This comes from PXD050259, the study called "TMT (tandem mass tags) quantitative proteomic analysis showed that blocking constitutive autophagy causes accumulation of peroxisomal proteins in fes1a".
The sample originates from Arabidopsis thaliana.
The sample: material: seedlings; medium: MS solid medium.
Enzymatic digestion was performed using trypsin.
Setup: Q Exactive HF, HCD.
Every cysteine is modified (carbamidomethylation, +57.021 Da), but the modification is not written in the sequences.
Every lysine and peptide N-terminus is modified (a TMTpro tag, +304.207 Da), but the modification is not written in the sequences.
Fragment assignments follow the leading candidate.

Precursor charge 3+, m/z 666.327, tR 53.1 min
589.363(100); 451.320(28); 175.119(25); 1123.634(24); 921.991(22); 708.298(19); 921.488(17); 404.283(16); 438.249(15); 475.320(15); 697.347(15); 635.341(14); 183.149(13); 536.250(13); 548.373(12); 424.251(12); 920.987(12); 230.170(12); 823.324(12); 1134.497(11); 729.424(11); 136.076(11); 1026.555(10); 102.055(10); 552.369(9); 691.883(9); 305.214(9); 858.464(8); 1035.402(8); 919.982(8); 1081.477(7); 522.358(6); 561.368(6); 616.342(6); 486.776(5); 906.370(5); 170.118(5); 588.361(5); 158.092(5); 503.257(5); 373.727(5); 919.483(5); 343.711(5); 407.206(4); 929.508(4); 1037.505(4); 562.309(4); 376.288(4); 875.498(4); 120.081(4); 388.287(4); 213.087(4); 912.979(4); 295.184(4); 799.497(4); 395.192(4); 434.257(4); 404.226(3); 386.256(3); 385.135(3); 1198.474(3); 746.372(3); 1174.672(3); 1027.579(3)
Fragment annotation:
102.055 immonium E
158.092 y1-NH3
175.119 y1
305.214 tag ion
376.288 a1
404.283 b1
407.206 y3
475.320 b2
536.250 y4
561.368 a3
589.363 b3
708.298 y6
799.497 b5
823.324 y7
1035.402 y9-CH4SO
1198.474 y10
ID: VANPIVEM(ox)DGDEMTR
Confidence in the match: confident, 99%
Matched intensity: 39% | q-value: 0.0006 | Species: Arabidopsis thaliana | Measured neutral mass: 1995.959 Da | Residues the ladder does not order: P4-I5, V6-M8, G10-D11, M13-T14
Probably co-isolated: VRGEEPPAELLAQER (3+), giving y4 503.257, y5 616.342, y6 729.424, y7 858.464, y8 929.508, y9 1026.555